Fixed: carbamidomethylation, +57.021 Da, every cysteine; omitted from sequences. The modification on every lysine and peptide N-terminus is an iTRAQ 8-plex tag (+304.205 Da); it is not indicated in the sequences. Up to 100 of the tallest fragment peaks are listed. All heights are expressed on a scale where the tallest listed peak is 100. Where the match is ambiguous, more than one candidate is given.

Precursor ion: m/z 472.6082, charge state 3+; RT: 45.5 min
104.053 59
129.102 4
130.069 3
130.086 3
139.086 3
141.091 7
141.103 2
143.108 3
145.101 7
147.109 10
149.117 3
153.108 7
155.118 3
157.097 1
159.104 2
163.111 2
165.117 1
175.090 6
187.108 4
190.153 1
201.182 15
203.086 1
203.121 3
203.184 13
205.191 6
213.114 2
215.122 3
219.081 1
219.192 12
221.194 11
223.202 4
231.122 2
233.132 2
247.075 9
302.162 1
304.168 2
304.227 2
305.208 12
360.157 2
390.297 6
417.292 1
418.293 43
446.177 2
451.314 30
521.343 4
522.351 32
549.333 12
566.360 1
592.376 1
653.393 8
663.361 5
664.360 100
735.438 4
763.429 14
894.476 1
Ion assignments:
451.314 y1+ +K
522.351 y2+ +A
653.393 y3+ +M
418.293 b1+ +L
549.333 b2+ +M
664.360 b3+ +D
763.429 b4+ +V
894.476 b5+ +M
735.438 y4-NH3+
390.297 a1+
521.343 a2+
247.075 MD internal
104.053 imm. M
305.208 tag ion
Ranking: {"LMDVMAK": "very high"}
Modified residues: only the fixed ones | Monoisotopic mass: 1414.8138 Da | Intensity explained: 67% | Bonds covered: 6 of 6 | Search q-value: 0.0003 | Precursor neutral mass: 1414.803 Da

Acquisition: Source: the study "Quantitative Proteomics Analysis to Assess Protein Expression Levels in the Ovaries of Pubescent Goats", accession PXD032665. Sampled organism(s): Capra hircus. The sample: strain: Anhui white goat; material: ovary; itraq mix: prepubertal and pubertal ovaries. The digestion used trypsin. The instrument in this experiment was Q Exactive HF.